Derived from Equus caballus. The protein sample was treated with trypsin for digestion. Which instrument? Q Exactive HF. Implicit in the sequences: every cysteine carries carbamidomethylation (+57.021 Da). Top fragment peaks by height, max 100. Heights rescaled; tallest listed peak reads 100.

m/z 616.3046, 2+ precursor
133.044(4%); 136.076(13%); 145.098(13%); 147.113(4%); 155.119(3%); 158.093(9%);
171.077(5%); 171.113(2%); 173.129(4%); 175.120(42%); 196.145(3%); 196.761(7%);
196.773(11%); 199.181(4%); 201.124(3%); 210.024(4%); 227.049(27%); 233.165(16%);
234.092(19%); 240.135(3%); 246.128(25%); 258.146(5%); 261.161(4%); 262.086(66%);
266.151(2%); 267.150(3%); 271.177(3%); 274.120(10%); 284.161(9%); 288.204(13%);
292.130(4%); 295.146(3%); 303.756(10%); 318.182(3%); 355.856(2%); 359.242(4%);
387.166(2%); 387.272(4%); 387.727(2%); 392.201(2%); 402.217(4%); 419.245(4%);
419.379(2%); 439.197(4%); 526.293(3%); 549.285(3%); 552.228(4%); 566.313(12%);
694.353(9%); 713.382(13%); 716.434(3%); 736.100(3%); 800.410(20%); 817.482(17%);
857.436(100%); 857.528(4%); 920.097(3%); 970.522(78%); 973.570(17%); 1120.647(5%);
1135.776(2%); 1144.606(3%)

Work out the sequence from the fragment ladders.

Precursor neutral mass is 1230.595 Da (m/z 616.3046, charge state 2+).

y series, C-terminal end first, starting from the mass of water plus a proton (19.018):
y1 175.120: +156.102 = R
y2 288.204: +113.084 = L/I
y3 419.245: +131.041 = M
y4 566.313: +147.068 = F
y5 713.382: +147.069 = F
y6 800.410: +87.028 = S
y7 857.436: +57.026 = G
y8 970.522: +113.086 = L/I
The last y ion falls 261.08 short of MH+, which corresponds to a gap (could be C(+57.02) + T, or M(+15.99) + N, in either order)

Partial sequence: [261.08]LGSFFMLR. L = Leu or Ile.

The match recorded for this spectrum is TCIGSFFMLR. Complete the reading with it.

TC(+57.02) accounts for the 261.08 gap (calc. 261.078).
Peptide mass: 1230.589 Da (calculated).

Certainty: high
Matched peaks: [(175.120, "y1 +R"), (288.204, "y2 +L"), (419.245, "y3 +M"), (566.313, "y4 +F"), (713.382, "y5 +F"), (800.410, "y6 +S"), (857.436, "y7 +G"), (970.522, "y8 +I"), (262.086, "b2 +TC"), (158.093, "y1-NH3"), (271.177, "y2-NH3"), (402.217, "y3-NH3"), (549.285, "y4-NH3"), (392.201, "y6-NH3^2"), (234.092, "a2"), (171.113, "IG internal"), (240.135, "IGS-H2O internal"), (258.146, "IGS internal"), (267.150, "FF-CO internal"), (274.120, "GSF-H2O internal"), (292.130, "GSF internal"), (295.146, "FF internal"), (439.197, "GSFF internal"), (133.044, "C(cam) immonium")]